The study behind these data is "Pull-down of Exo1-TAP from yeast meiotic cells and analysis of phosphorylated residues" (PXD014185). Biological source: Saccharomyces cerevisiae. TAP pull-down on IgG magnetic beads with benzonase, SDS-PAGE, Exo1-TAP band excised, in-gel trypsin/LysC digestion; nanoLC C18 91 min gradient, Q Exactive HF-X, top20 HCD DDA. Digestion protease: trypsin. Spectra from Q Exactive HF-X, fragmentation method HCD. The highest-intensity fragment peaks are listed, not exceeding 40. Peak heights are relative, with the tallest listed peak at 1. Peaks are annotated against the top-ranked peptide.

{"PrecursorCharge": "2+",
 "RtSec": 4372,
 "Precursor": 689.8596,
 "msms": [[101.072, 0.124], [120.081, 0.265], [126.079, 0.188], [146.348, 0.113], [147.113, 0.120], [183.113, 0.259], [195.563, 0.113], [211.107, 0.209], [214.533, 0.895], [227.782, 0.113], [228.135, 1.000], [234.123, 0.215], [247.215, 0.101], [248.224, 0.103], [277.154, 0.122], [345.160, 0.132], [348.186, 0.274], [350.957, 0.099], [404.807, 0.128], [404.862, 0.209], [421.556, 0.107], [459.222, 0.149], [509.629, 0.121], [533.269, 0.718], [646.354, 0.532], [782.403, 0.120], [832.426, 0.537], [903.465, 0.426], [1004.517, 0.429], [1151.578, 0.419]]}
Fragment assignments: [(147.113, "y1"), (348.186, "y3"), (533.269, "y5"), (646.354, "y6"), (832.426, "y7"), (1004.517, "y9"), (1151.578, "y10"), (228.135, "b2"), (903.465, "b8"), (211.107, "b2-NH3"), (459.222, "b4-NH3"), (101.072, "imm(Q)"), (120.081, "imm(F)")]
Leading candidate: INFTAWLGQNSK [0.99]
Mods: none | Elemental formula: C63H95N17O18 | Calculated mass: 1377.7041 Da | Precursor error: +0.4 ppm | Explained intensity: 62% | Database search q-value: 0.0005 | Protein match: Replication factor C subunit 1 (RFC1, P38630) | Species: Saccharomyces cerevisiae | Precursor neutral mass: 1377.705 Da | Residues the ladder does not order: I1-N2, T4-A5, N10-S11